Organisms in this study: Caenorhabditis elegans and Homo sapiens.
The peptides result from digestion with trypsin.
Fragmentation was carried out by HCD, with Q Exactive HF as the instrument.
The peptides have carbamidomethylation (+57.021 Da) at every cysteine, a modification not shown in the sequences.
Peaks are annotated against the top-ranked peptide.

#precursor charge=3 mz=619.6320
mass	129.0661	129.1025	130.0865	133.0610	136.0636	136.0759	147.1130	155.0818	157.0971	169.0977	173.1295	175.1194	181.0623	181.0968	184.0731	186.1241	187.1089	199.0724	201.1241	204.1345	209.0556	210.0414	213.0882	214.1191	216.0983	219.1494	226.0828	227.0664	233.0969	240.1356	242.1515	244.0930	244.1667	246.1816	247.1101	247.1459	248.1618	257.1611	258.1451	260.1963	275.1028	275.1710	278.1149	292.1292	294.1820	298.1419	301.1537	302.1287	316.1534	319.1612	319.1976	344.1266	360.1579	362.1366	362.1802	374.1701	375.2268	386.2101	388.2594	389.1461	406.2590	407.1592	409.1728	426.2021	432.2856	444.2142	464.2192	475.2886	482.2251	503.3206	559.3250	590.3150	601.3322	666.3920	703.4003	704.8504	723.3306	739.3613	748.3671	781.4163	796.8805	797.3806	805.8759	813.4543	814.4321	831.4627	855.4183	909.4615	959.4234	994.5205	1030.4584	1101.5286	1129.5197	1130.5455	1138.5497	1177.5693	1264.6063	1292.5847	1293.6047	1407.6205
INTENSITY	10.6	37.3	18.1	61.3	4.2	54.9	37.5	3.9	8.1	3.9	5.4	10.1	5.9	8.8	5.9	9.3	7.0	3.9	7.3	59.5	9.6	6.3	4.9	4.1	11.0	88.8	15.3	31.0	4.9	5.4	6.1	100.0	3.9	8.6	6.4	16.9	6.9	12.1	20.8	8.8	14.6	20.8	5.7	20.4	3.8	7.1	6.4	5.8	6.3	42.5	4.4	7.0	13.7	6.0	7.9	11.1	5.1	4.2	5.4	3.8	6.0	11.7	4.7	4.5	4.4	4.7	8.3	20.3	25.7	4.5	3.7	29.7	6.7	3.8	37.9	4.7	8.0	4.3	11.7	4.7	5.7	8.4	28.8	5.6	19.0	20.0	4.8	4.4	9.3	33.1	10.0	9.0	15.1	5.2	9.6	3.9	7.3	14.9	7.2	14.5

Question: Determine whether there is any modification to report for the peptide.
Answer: Yes. Reportable: deamidation on N15.

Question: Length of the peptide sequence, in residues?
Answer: Residues: 17.

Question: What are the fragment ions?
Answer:
147.1130 y1
204.1345 y2
319.1612 y3
482.2251 y4
1264.6063 y11
704.8504 y13++
748.3671 y14++
805.8759 y15++
855.4183 y16++
247.1459 b2
129.1025 y1-H2O
130.0865 y1-NH3
186.1241 y2-H2O
187.1089 y2-NH3
301.1537 y3-H2O
302.1287 y3-NH3
739.3613 y14-H2O++
796.8805 y15-H2O++
219.1494 a2
136.0759 immonium Y
797.3806 y15-H2O++ 13C

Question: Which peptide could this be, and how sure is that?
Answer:
* FVDSSGNLRNDAVYN[Deamidated]GK, near certain